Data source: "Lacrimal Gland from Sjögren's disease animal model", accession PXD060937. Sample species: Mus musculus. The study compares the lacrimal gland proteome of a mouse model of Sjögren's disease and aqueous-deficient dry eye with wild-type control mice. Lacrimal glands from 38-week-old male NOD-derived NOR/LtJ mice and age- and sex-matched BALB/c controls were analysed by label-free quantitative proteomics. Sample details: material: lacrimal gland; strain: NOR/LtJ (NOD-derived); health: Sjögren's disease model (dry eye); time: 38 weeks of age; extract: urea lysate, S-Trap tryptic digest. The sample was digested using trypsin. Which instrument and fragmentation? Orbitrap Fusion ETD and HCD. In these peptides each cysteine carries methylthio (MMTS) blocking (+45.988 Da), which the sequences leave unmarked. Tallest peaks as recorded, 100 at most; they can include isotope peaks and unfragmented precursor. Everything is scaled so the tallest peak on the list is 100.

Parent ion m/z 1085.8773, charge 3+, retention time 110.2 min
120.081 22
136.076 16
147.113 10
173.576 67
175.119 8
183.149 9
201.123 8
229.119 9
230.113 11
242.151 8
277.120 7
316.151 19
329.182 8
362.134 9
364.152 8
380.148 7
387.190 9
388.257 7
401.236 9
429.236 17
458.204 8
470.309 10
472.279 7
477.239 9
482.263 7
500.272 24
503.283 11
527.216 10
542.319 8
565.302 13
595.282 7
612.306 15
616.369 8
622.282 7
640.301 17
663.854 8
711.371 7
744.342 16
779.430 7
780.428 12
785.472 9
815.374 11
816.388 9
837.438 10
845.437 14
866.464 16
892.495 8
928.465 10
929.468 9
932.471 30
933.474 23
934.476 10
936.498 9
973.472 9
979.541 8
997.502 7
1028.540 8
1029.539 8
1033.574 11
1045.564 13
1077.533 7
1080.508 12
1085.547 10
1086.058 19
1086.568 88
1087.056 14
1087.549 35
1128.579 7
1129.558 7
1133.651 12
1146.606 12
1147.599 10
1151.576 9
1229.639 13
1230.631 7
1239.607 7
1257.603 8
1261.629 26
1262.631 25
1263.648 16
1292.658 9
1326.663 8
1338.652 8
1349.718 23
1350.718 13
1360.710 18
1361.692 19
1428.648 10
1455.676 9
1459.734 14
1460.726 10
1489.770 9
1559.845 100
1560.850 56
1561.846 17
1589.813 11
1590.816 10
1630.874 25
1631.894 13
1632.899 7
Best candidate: YSEFLPTMQSAQALVTQVDTLSNDIDQLK 99%
Mods: none | Formula: C142H227N35O50S | Precursor mass error: +2.6 ppm | Explained intensity: 30% | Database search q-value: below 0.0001 | Protein: Centromere/kinetochore protein zw10 homolog (Zw10, O54692) | Taxon: Mus musculus
Interpreted peaks:
- y8, 932.471
- y11, 1261.629
- y11 13C, 1262.631
- y8 13C, 933.474
- Imm-F, 120.081
- internal VDT, 316.151
- y12, 1360.710
- b5, 640.301
- internal VDTL, 429.236
- Imm-Y, 136.076
- a5, 612.306
- y7, 845.437
- y10-NH3++, 565.302
- y9, 1045.564
- y10, 1146.606
- y4, 503.283
- y14, 1589.813
- y1, 147.113
- y14 13C, 1590.816
- y10 13C, 1147.599
- y8 13C2, 934.476
- b4, 527.216
- internal SEFL, 477.239
- b3-H2O, 362.134
- y9-NH3, 1028.540
- y9-NH3 13C, 1029.539
- internal SEF, 364.152
- y5, 616.369
- internal VTQ, 329.182
- b3, 380.148
- y10-H2O, 1128.579
- y3, 388.257
- b5-H2O, 622.282